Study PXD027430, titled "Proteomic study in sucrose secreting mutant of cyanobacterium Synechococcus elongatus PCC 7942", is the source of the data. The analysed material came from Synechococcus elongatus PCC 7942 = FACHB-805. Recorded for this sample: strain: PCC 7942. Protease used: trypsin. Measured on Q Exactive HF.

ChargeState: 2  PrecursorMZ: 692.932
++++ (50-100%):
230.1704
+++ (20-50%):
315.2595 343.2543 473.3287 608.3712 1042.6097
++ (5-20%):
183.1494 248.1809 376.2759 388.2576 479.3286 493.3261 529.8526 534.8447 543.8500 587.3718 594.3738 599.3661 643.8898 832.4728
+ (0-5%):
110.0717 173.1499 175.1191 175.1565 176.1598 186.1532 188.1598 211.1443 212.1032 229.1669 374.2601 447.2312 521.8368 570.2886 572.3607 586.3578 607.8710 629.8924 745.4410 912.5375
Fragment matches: y1 at 376.2759; y2 at 473.3287; y3 at 587.3718; y5 at 745.4410; y6 at 832.4728; y8 at 1042.6097; b1 at 343.2543; b7 at 912.5375; a1 at 315.2595; int(PLSGTN) at 570.2886; whole tag at 230.1704
What it could be:
- [TMT6plex]-IPLSGTNPK[TMT6plex], 99%
PTMs: a TMT 6/10/11-plex tag on the N-terminus and a TMT 6/10/11-plex tag on K9; Elemental formula: C57[13C]8H111N13[15N]2O17; Theoretical neutral mass: 1383.8491 Da; Backbone bonds with an ion: 6 of 8; Measured neutral mass: 1383.849 Da